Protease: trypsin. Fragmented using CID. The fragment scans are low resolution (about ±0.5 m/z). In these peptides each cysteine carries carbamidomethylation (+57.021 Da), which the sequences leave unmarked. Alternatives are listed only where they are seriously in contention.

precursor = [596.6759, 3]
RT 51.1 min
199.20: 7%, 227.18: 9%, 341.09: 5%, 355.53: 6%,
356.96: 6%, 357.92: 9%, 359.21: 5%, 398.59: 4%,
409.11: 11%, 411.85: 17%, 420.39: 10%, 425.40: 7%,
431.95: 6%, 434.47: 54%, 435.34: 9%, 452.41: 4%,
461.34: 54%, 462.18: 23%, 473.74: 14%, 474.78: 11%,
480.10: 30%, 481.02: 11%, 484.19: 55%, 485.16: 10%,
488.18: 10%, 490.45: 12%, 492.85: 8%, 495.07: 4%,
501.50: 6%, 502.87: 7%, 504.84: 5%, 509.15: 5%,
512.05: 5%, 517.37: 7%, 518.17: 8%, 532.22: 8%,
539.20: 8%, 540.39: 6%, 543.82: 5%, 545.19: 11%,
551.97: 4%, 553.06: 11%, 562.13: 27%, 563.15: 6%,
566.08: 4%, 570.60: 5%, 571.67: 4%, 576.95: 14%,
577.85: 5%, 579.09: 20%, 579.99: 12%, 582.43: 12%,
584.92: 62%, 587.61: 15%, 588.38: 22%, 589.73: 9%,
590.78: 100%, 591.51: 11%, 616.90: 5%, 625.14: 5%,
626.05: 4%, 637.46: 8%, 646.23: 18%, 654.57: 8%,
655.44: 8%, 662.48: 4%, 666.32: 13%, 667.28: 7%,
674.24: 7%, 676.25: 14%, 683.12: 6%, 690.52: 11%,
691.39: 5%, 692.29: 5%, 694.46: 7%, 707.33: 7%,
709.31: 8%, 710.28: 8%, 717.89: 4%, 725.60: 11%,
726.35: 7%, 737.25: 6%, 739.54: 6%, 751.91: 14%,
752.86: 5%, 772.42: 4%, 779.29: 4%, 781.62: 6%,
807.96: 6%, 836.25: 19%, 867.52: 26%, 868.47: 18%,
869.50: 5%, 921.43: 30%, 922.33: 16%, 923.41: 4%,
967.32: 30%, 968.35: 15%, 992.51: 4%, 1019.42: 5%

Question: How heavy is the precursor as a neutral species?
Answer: 1787.006 Da, obtained as 3 × (m/z − 1.00728).

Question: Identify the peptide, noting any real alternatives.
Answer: RVGLIGLGTPSASVAAYR - confident

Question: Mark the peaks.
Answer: {"590.78": "precursor-H2O+++", "434.47": "b9++", "461.34": "y9++", "480.10": "y4", "921.43": "y9", "867.52": "b9", "868.47": "b9 M+1", "922.33": "y9 M+1", "473.74": "b10-H2O++", "666.32": "y6", "481.02": "y4 M+1", "690.52": "b15++", "409.11": "y3", "667.28": "y6 M+1"}

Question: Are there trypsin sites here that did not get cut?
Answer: Yes; the enzyme missed 1, after R1.